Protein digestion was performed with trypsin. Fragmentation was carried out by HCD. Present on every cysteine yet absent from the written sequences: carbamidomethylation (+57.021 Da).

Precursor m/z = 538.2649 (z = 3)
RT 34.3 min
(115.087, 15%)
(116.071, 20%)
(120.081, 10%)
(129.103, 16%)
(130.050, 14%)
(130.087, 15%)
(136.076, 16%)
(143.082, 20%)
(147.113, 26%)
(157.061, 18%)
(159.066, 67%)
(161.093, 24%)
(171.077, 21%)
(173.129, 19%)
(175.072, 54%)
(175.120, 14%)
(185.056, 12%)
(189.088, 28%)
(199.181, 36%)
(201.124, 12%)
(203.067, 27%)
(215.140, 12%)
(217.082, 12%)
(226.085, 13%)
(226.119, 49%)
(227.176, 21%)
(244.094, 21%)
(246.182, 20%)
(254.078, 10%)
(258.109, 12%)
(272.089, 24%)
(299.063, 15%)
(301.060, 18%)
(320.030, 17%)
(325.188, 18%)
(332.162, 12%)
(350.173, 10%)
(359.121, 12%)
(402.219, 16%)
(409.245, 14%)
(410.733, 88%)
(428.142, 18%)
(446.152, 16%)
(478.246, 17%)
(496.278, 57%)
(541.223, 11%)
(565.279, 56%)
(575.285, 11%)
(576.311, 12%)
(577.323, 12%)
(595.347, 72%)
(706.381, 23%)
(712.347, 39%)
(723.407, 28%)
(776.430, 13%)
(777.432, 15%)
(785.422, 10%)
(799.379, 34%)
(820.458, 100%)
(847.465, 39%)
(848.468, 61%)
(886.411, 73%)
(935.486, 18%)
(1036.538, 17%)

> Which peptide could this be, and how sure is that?
DSSSSLTDPQVSYVK
Est. probability: 99%

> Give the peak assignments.
129.103 y1-H2O, 130.087 y1-NH3, 136.076 imm. Y, 147.113 y1, 173.129 internal SL-CO, 175.072 a2, 185.056 b2-H2O, 189.088 internal TD-CO, 201.124 internal SL, 203.067 b2, 215.140 internal LT, 217.082 internal TD, 226.119 internal PQ, 246.182 y2, 272.089 b3-H2O, 325.188 internal PQV, 332.162 internal VSY-H2O, 350.173 internal VSY, 359.121 b4-H2O, 402.219 y7-NH3²⁺, 409.245 y3, 410.733 y7²⁺, 446.152 b5-H2O, 496.278 y4, 575.285 internal PQVSY, 595.347 y5, 706.381 y6-NH3, 723.407 y6, 820.458 y7, 935.486 y8, 1036.538 y9

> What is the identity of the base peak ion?
The ion y7 accounts for m/z 820.458: the last 7 residues (PQVSYVK), charge 1+.